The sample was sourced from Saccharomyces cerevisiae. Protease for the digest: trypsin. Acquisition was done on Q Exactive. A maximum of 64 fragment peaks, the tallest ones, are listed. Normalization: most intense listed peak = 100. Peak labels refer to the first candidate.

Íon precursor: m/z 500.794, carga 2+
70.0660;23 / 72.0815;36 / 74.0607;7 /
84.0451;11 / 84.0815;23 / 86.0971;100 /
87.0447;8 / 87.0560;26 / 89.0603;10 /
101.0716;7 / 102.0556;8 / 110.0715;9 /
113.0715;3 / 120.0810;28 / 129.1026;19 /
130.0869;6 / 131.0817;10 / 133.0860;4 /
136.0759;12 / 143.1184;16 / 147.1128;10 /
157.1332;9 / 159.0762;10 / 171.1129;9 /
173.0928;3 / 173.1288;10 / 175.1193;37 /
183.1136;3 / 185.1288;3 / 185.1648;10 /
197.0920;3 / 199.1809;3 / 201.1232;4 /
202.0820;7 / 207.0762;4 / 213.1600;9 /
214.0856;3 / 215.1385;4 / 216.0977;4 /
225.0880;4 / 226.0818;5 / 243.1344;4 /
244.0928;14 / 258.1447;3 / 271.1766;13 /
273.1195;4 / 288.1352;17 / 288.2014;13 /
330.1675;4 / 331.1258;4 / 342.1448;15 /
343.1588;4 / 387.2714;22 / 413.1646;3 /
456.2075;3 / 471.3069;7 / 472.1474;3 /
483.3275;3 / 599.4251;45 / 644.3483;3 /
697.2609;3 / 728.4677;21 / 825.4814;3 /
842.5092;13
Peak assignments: y1 +R at 175.1193, y2 +L at 288.2014, y3 +V at 387.2714, y5 +VL at 599.4251, y6 +E at 728.4677, y7 +N at 842.5092, b2 +AS at 159.0762, b3 +N at 273.1195, y2-17 at 271.1766, y4-17 at 483.3275, y7-17 at 825.4814, a2 at 131.0817, int VL-28 at 185.1648, int SN at 202.0820, int VL at 213.1600, int NE-28 at 216.0977, int NE-18 at 226.0818, int NE at 244.0928, int SNE at 331.1258, int NEV at 343.1588, immonium V at 72.0815, immonium E-18 at 84.0451, immonium L/I at 86.0971, immonium N at 87.0560, immonium E at 102.0556
Likeliest peptide: ASNEVLVLR [99%]
PTMs: none
Bond coverage: 6 of 8
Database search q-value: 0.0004
Protein match: Small ribosomal subunit protein RACK1 (ASC1, P38011)
Location: 2-10
Species: Saccharomyces cerevisiae
Neutral mass: 999.573 Da